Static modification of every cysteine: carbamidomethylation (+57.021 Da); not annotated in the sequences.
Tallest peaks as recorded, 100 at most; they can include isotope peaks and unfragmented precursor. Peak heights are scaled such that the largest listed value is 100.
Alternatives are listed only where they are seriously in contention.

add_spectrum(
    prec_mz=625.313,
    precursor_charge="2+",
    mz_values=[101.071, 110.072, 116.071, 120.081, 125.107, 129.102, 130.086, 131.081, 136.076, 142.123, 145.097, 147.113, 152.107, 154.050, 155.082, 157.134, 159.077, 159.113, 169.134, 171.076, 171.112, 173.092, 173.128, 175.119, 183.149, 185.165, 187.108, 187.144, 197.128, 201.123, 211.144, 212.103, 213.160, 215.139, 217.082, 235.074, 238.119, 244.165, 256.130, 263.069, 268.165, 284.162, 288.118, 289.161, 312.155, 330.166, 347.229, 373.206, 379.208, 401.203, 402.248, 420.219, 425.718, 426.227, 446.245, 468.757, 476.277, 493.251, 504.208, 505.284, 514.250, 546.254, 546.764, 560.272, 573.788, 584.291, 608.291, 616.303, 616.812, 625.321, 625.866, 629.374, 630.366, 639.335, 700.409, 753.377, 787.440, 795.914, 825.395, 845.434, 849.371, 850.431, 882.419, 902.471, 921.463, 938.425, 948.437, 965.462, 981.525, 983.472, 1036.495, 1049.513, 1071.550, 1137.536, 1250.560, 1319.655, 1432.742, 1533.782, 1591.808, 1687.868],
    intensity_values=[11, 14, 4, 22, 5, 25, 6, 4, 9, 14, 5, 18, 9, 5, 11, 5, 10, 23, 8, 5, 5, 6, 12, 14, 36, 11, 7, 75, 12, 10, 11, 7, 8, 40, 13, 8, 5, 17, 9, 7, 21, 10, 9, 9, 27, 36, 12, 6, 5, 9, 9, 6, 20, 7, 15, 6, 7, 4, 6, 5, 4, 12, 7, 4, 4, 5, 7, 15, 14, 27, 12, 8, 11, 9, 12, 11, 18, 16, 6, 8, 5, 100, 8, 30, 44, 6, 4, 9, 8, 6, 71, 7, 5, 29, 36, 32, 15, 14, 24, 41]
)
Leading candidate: LSM(ox)DSANLLNR 90%
Chemical formula: C50H88N16O19S; Calculated mass: 1248.6132 Da; Share of listed intensity explained: 12%; Cleavages seen: 8 of 10; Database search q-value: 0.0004; Neutral mass: 1248.611 Da; Order not shown by the fragments: L1-S2, N7-L8
Marked peaks: a2 (173.128); y1 (175.119); b2 (201.123); b3-CH4SO (284.162); y2 (289.161); y3 (402.248); precursor-H2O++ (616.303); precursor-NH3++ (616.812); y5 (629.374); y6 (700.409); y7 (787.440); y8 (902.471); y9 (1049.513)

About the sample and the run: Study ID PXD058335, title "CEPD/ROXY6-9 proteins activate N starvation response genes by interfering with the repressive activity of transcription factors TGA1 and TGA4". Sample organism: Arabidopsis thaliana. Experimental condition: strain: Col-0; material: root; treatment: biotin 150 µM, 1 h; extract: streptavidin pull-down of biotinylated proteins. Digestion of the proteins employed trypsin. Data acquired on Q Exactive HF. The software merged each recognised isotope cluster into one peak at charge 1.